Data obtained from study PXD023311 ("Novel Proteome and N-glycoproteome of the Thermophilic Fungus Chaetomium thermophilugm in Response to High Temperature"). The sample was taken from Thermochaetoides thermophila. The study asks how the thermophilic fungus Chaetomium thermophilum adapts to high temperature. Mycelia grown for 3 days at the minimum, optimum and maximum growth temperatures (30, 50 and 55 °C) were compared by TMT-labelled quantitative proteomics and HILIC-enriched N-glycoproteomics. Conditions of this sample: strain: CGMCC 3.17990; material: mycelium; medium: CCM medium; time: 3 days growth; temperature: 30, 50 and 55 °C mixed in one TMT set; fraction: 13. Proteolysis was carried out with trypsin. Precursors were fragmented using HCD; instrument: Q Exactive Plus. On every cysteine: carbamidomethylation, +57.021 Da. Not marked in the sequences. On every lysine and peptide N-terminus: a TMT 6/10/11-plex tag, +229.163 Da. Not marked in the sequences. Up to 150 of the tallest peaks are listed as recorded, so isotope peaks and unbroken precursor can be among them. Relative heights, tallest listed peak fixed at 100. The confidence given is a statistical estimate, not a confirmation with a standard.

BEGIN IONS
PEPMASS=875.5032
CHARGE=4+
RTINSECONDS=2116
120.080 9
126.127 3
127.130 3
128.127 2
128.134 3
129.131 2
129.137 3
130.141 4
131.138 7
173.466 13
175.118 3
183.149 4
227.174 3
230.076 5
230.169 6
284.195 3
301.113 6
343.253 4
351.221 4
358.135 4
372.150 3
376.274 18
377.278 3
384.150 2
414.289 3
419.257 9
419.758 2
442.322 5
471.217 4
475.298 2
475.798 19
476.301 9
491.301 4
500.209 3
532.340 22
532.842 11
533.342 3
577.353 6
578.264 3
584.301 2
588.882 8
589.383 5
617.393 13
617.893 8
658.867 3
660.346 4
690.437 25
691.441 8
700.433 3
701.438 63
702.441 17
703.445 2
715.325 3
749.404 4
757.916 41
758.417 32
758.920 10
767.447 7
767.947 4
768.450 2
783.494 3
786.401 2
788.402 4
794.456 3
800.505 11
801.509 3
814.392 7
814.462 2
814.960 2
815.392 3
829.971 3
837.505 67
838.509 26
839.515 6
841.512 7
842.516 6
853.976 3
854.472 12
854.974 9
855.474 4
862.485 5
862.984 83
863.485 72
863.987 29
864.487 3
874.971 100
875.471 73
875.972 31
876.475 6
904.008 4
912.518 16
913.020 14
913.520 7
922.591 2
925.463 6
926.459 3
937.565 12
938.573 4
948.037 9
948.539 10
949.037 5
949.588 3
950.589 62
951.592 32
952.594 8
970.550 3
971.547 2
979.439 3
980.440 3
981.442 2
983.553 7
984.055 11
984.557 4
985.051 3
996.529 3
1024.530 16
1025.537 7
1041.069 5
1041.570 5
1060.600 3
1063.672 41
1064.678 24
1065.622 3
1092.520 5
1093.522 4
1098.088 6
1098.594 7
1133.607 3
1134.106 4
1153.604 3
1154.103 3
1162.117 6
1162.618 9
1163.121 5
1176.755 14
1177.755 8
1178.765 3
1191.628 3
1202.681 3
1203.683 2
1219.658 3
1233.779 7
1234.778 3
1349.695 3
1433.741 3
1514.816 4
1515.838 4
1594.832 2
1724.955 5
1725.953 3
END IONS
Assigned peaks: {"120.080": "imm(F)", "126.127": "reporter ion", "127.130": "reporter ion", "128.127": "reporter ion", "128.134": "reporter ion", "129.131": "reporter ion", "129.137": "reporter ion", "130.141": "reporter ion", "131.138": "reporter ion", "227.174": "internal-IL", "230.076": "internal-ND", "230.169": "cleaved tag", "284.195": "internal-LLG", "301.113": "internal-AND", "343.253": "b1", "351.221": "y4++", "358.135": "internal-GAND", "372.150": "internal-ANDA", "376.274": "y1", "377.278": "y1 isotope", "414.289": "b2", "491.301": "y2", "577.353": "b3", "578.264": "internal-PTNHQ", "658.867": "y9++", "660.346": "internal-PLPTNH", "690.437": "b4", "691.441": "b4 isotope", "701.438": "y4", "702.441": "y4 isotope", "703.445": "y4 2nd isotope", "715.325": "internal-PTNHQH", "749.404": "y11-NH3++", "757.916": "y11++", "758.417": "y11++ isotope", "758.920": "y11++ 2nd isotope", "800.505": "y5", "801.509": "y5 isotope", "814.462": "y12++", "814.960": "y12++ isotope", "837.505": "b5", "838.509": "b5 isotope", "839.515": "b5 2nd isotope", "853.976": "y13-H2O++", "854.472": "y13-NH3++", "854.974": "y13-NH3++ isotope", "855.474": "y13-NH3++ 2nd isotope", "862.984": "y13++", "863.485": "y13++ isotope", "863.987": "y13++ 2nd isotope", "864.487": "y13++ 3rd isotope", "904.008": "y14-NH3++", "912.518": "y14++", "913.020": "y14++ isotope", "913.520": "y14++ 2nd isotope", "922.591": "a6", "937.565": "y6", "938.573": "y6 isotope", "948.037": "y15++", "948.539": "y15++ isotope", "949.037": "y15++ 2nd isotope", "950.589": "b6", "951.592": "b6 isotope", "952.594": "b6 2nd isotope", "983.553": "y16++", "984.055": "y16++ isotope", "984.557": "y16++ 2nd isotope", "985.051": "y16++ 3rd isotope", "1041.069": "y17++", "1041.570": "y17++ isotope", "1063.672": "b7", "1064.678": "b7 isotope", "1065.622": "y7", "1098.088": "y18++", "1098.594": "y18++ isotope", "1133.607": "y19++", "1134.106": "y19++ isotope", "1153.604": "y20-NH3++", "1154.103": "y20-NH3++ isotope", "1162.117": "y20++", "1162.618": "y20++ isotope", "1163.121": "y20++ 2nd isotope", "1176.755": "b8", "1177.755": "b8 isotope", "1178.765": "b8 2nd isotope", "1202.681": "y8", "1203.683": "y8 isotope", "1233.779": "b9", "1234.778": "b9 isotope", "1514.816": "y11", "1724.955": "y13", "1725.953": "y13 isotope"}
Hits:
- IAYLFILLGANDAAVPLPTNHQHVPLDK (99%)
Calculated mass: 3497.9804 Da
Mass error: +0.9 ppm
Bond coverage: 25 of 27
Source protein: SGNH hydrolase-type esterase domain-containing protein (CTHT_0024070, G0S548)
Location: 73-100
Protein's organism: Chaetomium thermophilum
Neutral mass: 3497.984 Da
Order taken from the database: P18-T19, P25-L26